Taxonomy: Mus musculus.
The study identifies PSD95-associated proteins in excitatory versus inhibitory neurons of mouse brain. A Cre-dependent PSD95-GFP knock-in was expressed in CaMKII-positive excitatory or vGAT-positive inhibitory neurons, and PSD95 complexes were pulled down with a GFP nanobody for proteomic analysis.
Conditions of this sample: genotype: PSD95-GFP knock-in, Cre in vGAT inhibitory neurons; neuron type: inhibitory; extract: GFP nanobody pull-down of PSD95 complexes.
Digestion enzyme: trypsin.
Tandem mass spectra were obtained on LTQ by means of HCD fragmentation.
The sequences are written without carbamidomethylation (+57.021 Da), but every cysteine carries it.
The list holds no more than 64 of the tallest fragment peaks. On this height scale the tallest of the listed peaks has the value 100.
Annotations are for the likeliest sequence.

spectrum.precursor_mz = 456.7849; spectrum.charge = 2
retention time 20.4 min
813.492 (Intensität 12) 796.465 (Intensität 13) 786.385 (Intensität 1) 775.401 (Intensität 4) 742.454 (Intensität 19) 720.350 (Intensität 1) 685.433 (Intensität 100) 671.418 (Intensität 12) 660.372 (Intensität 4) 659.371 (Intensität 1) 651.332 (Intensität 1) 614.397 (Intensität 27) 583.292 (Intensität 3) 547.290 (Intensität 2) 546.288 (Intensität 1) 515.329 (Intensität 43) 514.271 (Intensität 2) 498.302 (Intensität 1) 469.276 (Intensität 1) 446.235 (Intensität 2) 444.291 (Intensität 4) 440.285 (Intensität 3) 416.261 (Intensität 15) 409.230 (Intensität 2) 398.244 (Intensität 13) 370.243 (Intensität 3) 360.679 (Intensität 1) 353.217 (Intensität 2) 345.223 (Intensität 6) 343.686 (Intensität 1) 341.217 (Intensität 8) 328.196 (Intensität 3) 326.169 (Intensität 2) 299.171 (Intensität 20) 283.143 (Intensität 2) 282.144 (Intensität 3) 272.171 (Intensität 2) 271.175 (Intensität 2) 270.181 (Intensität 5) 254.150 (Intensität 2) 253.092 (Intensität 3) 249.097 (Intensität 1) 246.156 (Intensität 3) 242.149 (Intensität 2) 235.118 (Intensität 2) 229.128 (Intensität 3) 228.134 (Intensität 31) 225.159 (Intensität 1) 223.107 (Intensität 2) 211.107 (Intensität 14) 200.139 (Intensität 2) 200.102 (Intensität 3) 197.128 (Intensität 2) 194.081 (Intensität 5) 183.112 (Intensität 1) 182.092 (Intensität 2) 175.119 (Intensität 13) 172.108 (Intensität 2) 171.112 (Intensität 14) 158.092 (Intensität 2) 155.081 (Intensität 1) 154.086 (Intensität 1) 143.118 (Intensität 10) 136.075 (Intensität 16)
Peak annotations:
| m/z | ion |
|---|---|
| 175.119 | y1 +R |
| 246.156 | y2 +A |
| 345.223 | y3 +V |
| 416.261 | y4 +A |
| 515.329 | y5 +V |
| 614.397 | y6 +V |
| 685.433 | y7 +A |
| 813.492 | y8 +Q |
| 228.134 | b2 +VQ |
| 299.171 | b3 +A |
| 158.092 | y1-NH3 |
| 229.128 | y2-NH3 |
| 328.196 | y3-NH3 |
| 498.302 | y5-NH3 |
| 796.465 | y8-NH3 |
| 211.107 | b2-NH3 |
| 282.144 | b3-NH3 |
| 200.139 | a2 |
| 271.175 | a3 |
| 143.118 | internal AV-CO |
| 171.112 | internal AV |
| 172.108 | internal QA-CO |
| 200.102 | internal QA |
| 242.149 | internal AVA |
| 270.181 | internal AVV |
| 341.217 | internal AVVA |
Possible sequences:
1) VQAVVAVAR | 80%
2) VAAGVAVVAR | 10%
Measured neutral mass: 911.555 Da